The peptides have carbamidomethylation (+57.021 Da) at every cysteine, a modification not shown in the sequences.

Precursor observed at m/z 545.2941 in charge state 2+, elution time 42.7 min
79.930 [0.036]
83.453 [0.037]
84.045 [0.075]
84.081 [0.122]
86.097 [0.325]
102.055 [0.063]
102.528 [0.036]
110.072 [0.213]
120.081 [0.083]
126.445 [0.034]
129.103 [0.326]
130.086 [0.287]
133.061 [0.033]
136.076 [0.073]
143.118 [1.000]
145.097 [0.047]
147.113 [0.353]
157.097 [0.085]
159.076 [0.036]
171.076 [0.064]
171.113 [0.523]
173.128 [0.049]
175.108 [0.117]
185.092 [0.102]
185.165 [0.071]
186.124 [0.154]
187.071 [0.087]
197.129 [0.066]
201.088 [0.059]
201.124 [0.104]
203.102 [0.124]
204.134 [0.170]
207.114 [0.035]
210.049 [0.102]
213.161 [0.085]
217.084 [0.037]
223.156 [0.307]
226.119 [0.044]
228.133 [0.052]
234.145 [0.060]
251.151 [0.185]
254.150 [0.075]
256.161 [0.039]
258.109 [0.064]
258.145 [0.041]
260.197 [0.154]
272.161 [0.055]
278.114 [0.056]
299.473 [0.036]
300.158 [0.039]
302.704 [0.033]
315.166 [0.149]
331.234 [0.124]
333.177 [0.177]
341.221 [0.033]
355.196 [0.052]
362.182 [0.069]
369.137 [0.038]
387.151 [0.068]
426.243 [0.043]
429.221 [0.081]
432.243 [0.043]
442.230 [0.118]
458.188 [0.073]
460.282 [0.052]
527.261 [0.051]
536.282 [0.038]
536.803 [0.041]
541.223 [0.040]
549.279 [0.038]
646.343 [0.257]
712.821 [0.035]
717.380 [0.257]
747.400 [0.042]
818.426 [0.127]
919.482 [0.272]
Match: AVTTAGEEALK
Posterior probability: 0.99
Elemental formula: C46H80N12O18 | Protein match: Importin N-terminal domain-containing protein (xpo-1, Q23089) | Taxon: Caenorhabditis elegans | Measured neutral mass: 1088.574 Da
Annotated peaks:
84.045	immonium E-H2O
84.081	immonium K-NH3
86.097	immonium L/I
102.055	immonium E
129.103	y1-H2O
130.086	y1-NH3
143.118	a2
147.113	y1
159.076	GE-CO internal
171.113	b2
173.128	VT-CO internal
175.108	TT-CO internal
185.092	TT-H2O internal
187.071	GE internal
201.088	EA internal
201.124	VT internal
203.102	TT internal
254.150	b3-H2O
258.109	AGE internal
260.197	y2
272.161	b3
331.234	y3
355.196	b4-H2O
387.151	AGEE internal
460.282	y4
646.343	y6
717.380	y7
818.426	y8
919.482	y9

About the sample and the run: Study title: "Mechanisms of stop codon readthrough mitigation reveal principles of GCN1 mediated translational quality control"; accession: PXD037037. Species listed for the study: Caenorhabditis elegans and Homo sapiens. Proteolytic enzyme: trypsin. Mass spectrometer Q Exactive HF, fragmentation HCD.